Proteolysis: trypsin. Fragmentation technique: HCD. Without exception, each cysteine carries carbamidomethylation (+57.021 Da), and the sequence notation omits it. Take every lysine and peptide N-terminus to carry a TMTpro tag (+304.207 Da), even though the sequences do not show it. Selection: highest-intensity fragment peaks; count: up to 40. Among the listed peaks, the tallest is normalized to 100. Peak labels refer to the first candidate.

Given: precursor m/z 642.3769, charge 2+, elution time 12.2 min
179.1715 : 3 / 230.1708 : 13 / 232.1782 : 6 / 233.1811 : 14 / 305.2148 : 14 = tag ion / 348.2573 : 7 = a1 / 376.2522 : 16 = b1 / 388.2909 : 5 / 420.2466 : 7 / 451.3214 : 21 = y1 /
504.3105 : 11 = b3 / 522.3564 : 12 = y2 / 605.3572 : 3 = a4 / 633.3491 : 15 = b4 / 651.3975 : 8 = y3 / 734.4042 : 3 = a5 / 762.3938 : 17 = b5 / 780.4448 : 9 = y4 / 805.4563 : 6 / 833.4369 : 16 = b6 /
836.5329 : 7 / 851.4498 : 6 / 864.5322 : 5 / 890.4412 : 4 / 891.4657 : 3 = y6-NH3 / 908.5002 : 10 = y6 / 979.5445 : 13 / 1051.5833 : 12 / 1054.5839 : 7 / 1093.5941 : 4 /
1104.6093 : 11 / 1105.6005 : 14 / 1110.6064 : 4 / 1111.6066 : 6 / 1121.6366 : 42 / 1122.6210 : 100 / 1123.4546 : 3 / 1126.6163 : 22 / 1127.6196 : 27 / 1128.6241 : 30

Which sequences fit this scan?
AAGEEAK [0.98]

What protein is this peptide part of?
Autism susceptibility gene 2 protein (AUTS2, Q8WXX7), residues 928 to 934.

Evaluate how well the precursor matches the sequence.
Calculated m/z 642.3762 implies an error of +1.1 ppm.

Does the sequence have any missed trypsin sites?
Missed sites: 0.